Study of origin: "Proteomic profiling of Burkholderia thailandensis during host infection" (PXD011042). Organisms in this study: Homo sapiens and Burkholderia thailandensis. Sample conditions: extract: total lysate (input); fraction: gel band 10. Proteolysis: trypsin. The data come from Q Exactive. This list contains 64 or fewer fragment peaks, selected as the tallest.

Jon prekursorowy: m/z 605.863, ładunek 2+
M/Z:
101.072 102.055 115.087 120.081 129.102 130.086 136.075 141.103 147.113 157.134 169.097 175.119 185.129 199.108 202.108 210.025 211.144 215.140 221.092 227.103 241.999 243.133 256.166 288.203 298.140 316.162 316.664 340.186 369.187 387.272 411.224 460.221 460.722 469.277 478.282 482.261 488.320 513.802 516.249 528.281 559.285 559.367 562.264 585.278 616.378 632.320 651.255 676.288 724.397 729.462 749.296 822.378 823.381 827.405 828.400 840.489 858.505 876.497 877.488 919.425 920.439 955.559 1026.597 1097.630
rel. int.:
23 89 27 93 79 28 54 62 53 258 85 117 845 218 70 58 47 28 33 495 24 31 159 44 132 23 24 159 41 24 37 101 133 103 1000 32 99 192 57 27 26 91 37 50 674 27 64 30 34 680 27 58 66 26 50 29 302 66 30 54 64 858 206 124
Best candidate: IAAPELGATVIR
Confidence: almost certain, 99%
PTMs: none
Explained intensity: 80%
Bond coverage: 10 of 11
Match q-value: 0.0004
Protein: Acetyl-CoA C-acetyltransferase family protein (C7S16_0894, A0AAW9D645)
Location: 24-35
Species: Burkholderia thailandensis
Explained peaks: 175.119 -> y1 | 288.203 -> y2 | 387.272 -> y3 | 488.320 -> y4 | 616.378 -> y6 | 729.462 -> y7 | 858.505 -> y8 | 955.559 -> y9 | 478.282 -> y9^2 | 1026.597 -> y10 | 513.802 -> y10^2 | 1097.630 -> y11 | 185.129 -> b2 | 256.166 -> b3 | 482.261 -> b5 | 840.489 -> y8-H2O | 469.277 -> y9-H2O^2 | 157.134 -> a2 | 141.103 -> int. AP-CO | 169.097 -> int. AP | 199.108 -> int. PE-CO | 215.140 -> int. EL-CO | 227.103 -> int. PE | 243.133 -> int. EL | 298.140 -> int. APE | 340.186 -> int. PEL | 411.224 -> int. APEL | 102.055 -> E immonium